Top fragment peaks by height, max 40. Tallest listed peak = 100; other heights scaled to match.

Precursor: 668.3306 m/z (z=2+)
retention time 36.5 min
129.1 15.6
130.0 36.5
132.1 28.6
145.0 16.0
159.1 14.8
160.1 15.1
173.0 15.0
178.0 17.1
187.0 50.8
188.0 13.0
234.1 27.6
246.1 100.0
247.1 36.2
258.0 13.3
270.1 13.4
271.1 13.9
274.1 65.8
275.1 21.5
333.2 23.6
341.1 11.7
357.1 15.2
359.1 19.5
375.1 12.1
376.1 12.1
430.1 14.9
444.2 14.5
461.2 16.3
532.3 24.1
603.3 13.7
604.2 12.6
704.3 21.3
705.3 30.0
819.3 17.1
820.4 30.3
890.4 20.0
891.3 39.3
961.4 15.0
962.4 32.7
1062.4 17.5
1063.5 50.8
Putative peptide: SWTAADTAAQVSK
Certainty: 99%
Alternatives: n/a
Residues whose order the peaks leave open: S1-W2, S12-K13
Annotation: a_2 = 246.1; b_2 = 274.1; y_1-NH3 = 130.0; a_7 = 705.3; y_2 = 234.1; y_5 = 532.3; y_3 = 333.2; y_7 = 704.3; y_9 = 890.4; y_11 = 1062.4; y_8 = 819.3; y_4 = 461.2; y_1-H2O = 129.1; b_3-H2O = 357.1; y_10 = 961.4; imm. W = 159.1; y_4-NH3 = 444.2; y_6 = 603.3; b_3 = 375.1

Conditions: For digestion, trypsin was used. Dissociation method: HCD. The fragment scans are low resolution (about ±0.5 m/z).